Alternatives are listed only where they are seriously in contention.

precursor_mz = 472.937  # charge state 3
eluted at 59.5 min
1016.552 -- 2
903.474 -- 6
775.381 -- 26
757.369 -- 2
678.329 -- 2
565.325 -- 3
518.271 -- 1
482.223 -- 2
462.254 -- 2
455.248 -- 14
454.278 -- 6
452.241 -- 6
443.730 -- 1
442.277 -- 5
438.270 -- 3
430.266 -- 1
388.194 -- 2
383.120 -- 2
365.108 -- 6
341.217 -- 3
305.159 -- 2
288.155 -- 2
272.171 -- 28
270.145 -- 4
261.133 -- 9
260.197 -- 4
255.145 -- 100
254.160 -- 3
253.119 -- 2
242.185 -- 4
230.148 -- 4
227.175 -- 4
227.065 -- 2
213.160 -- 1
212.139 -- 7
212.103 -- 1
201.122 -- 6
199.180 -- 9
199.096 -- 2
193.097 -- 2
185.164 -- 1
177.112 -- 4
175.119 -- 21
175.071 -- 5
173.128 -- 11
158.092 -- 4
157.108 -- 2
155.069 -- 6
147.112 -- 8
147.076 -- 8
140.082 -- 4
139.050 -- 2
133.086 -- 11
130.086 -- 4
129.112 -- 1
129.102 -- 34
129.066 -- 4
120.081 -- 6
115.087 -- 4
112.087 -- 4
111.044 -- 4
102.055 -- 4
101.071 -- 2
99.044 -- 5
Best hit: SSILIKPSESVEK
ID confidence: confident
PTMs: none | Chemical formula: C62H109N15O22 | Cleavages seen: 8 of 12 | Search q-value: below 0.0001
Explained peaks: y1-H2O at 129.10; y7 at 775.38; y1 at 147.11; a2 at 147.08; y8 at 903.47; y8(2+) at 452.24; b2 at 175.07; b3-H2O at 270.15; y1-NH3 at 130.09; E immonium at 102.06; y10(2+) at 565.33; y7(2+) at 388.19; y4 at 462.25; y9 at 1016.55; b3 at 288.16; y7-H2O at 757.37; y6 at 678.33; y8-NH3(2+) at 443.73

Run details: Derived from Mus musculus. Experimental condition: strain: Pkd1 flox/flox; Pax8rtTA; TetOCre; material: primary kidney cell culture; extract: anti-Anks3 immunoprecipitate, 75 kDa gel band. Peptides were produced with trypsin as the protease. Spectra from Q Exactive Plus.